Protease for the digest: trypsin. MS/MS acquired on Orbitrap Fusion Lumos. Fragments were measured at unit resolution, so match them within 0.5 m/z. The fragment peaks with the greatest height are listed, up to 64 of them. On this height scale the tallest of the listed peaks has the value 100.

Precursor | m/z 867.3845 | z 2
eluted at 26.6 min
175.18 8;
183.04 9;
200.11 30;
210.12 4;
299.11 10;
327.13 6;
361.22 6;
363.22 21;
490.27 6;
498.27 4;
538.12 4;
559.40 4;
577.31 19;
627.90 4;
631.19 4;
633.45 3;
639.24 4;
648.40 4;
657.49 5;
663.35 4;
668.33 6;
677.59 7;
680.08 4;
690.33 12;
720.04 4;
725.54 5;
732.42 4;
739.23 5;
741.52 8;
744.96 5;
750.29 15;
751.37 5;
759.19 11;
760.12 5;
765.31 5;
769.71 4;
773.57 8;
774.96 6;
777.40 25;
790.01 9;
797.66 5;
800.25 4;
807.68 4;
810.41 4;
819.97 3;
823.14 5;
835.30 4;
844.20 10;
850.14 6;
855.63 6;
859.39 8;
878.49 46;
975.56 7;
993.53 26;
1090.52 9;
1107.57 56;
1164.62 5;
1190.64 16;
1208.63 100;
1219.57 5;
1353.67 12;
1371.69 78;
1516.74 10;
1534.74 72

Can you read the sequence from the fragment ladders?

The uncharged mass of the precursor at m/z 867.3845 (2+) is 1732.754 Da.

y ladder, starting at 19.018 for water plus a proton, read from the C-terminus:
y1 175.18: +156.16 = R
y 361.22: +186.04 = a gap consistent with W, or A + D, or E + G, or S + V
y 490.27: +129.05 = E
y 577.31: +87.04 = S
y 690.33: +113.02 = L/I
y 777.40: +87.07 = S
y 878.49: +101.09 = T
y 993.53: +115.04 = D
y 1107.57: +114.04 = N
y 1208.63: +101.06 = T
y 1371.69: +163.06 = Y
y 1534.74: +163.05 = Y
From the final y ion to the whole peptide (MH+): 199.02 = a gap consistent with A + K/Q

b ladder (N-terminus first), start = proton (1.007):
b2 200.11: +199.10 = a gap consistent with A + K/Q
b3 363.22: +163.11 = Y
b 741.52: +378.30 = residues left unassigned

What the steps support is {199.10}YYTNDTSLSE{186.04}R; they leave the rest open. L is written for L/I.

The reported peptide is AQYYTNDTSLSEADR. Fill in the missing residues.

199.10 Da is AQ, whose residues add up to 199.096.
186.04 Da is AD, whose residues add up to 186.064.
The whole peptide comes to 1732.754 Da, against 1732.754 measured.

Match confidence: high
Fragment matches:
y1	175.18
b2-NH3	183.04
b2	200.11
y3	361.22
b3	363.22
y4	490.27
a4	498.27
y5-H2O	559.40
y5	577.31
y6	690.33
b6	741.52
y7	777.40
y8	878.49
y9-H2O	975.56
y9	993.53
y10-NH3	1090.52
y10	1107.57
y11-H2O	1190.64
y11	1208.63
y12-H2O	1353.67
y12	1371.69
y13-H2O	1516.74
y13	1534.74